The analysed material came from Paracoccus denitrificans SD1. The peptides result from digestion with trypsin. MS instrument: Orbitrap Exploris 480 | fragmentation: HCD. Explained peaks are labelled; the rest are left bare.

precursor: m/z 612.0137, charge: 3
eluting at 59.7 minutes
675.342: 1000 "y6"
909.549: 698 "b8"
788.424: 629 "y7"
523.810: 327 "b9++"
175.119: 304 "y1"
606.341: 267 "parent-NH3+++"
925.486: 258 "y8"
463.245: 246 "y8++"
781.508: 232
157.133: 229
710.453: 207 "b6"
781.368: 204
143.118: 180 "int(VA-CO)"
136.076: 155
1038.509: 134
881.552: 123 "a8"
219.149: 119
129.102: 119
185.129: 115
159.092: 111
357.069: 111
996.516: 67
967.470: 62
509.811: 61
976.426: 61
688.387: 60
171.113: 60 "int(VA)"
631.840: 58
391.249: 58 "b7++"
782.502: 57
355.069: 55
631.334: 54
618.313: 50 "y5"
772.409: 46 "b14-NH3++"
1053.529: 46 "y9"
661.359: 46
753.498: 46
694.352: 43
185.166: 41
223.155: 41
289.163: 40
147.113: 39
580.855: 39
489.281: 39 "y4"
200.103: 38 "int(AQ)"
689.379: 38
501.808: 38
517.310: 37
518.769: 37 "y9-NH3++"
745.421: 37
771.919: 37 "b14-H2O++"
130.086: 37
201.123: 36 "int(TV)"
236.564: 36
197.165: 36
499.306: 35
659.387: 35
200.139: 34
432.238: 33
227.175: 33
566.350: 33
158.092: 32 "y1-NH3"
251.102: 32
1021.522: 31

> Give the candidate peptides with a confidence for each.
1) RLVLEVAQHLGENTVR, probability 0.99

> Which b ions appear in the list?
b6, b7, b8 and b9.